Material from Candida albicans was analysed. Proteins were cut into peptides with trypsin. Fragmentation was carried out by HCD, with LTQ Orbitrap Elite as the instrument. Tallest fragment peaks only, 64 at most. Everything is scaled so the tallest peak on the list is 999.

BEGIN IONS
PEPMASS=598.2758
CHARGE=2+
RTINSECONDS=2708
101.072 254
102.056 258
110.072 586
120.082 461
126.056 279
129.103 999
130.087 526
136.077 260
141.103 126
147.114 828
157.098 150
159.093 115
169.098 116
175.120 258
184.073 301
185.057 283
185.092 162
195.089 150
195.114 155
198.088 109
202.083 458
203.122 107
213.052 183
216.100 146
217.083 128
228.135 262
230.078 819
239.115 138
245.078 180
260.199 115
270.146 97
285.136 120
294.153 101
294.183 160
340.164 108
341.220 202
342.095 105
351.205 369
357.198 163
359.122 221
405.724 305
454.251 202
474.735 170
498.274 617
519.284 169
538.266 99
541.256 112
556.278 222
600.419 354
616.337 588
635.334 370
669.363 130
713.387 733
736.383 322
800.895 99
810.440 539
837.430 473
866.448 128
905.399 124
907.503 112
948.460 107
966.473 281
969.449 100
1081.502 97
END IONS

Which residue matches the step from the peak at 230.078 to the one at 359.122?
Peak-to-peak difference 129.044; matches glutamate (E), residue mass 129.043.

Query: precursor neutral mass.
It comes to 1194.537 Da, via (m/z − 1.00728) × 2.

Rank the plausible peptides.
* NDETTHFGFK	confident

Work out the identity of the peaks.
y1-H2O	129.103
y1	147.114
b2	230.078
y4	498.274
immonium H	110.072
y1-NH3	130.087
y7	837.430
immonium F	120.082
a2	202.083
y5	635.334
y3	351.205
y6	736.383
y8	966.473
immonium E	102.056
b3	359.122
b2-NH3	213.052
int. DE	245.078
y8-H2O²⁺	474.735
y2	294.183
int. TH	239.115
int. DE-CO	217.083
int. HF	285.136
y9²⁺	541.256
int. TTH	340.164
y8-H2O	948.460
b3-NH3	342.095
y9	1081.502
Apparently also in the isolation window: APTASQLQSPPPPPSSTK [z=3] - b2 169.098, b3 270.146, y5 519.284, b6 556.278, y6 616.337, b7 669.363, y7 713.387, y8 810.440